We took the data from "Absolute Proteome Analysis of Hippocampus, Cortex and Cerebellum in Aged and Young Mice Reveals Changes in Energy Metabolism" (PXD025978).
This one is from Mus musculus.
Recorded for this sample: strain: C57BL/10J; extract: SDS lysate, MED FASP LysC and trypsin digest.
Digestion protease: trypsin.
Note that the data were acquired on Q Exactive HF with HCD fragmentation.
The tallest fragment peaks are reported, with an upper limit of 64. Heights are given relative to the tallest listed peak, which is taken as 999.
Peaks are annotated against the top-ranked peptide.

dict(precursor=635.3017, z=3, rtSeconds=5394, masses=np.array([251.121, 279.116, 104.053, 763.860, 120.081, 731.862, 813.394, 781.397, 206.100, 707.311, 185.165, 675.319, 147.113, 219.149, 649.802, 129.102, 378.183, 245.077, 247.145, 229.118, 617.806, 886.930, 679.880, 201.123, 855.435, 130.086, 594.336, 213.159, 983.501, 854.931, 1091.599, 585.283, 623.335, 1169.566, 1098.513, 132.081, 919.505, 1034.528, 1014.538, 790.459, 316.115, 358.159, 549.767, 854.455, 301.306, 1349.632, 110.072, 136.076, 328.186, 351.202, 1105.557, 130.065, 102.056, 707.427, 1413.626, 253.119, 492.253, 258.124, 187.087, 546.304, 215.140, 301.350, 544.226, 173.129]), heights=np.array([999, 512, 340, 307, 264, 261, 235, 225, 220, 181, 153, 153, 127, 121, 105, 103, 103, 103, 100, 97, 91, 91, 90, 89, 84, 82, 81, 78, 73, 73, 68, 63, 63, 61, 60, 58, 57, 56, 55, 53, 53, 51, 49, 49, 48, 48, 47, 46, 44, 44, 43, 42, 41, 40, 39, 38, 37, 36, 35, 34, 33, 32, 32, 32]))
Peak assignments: {"immonium E": 102.056, "immonium M": 104.053, "immonium F": 120.081, "y1-H2O": 129.102, "y1-NH3": 130.086, "y1": 147.113, "LS-CO internal": 173.129, "VL-CO internal": 185.165, "LS internal": 201.123, "VL internal": 213.159, "FV-CO internal": 219.149, "LD internal": 229.118, "DE internal": 245.077, "FV internal": 247.145, "a2": 251.121, "b2": 279.116, "DEA internal": 316.115, "VLD internal": 328.186, "y3": 351.202, "LDE internal": 358.159, "b3": 378.183, "y8++": 492.253, "y9++": 549.767, "y10++": 585.283, "y5": 594.336, "y11-CH4SO++": 617.806, "y11++": 649.802, "y12-CH4SO++": 675.319, "y12++": 707.311, "y6": 707.427, "y13-CH4SO++": 731.862, "y13++": 763.860, "y14-CH4SO++": 781.397, "y7-CH4SO": 790.459, "y14++": 813.394, "y7": 854.455, "y15-CH4SO++": 854.931, "y15-CH4SO++ isotope": 855.435, "y15++": 886.930, "y8-CH4SO": 919.505, "y8": 983.501, "y9-CH4SO": 1034.528, "y9": 1098.513, "y10-CH4SO": 1105.557, "y10": 1169.566, "y12-CH4SO": 1349.632, "y12": 1413.626}
Top hit: MFVLDEADEM[Oxidation]LSRGFK (confidence 99%)
Mods: oxidation on M10; Theoretical neutral mass: 1902.8856 Da; Explained intensity: 86%; Backbone bonds with an ion: 13 of 15; Measured neutral mass: 1902.883 Da; Residues whose order the peaks leave open: S12-R13, G14-F15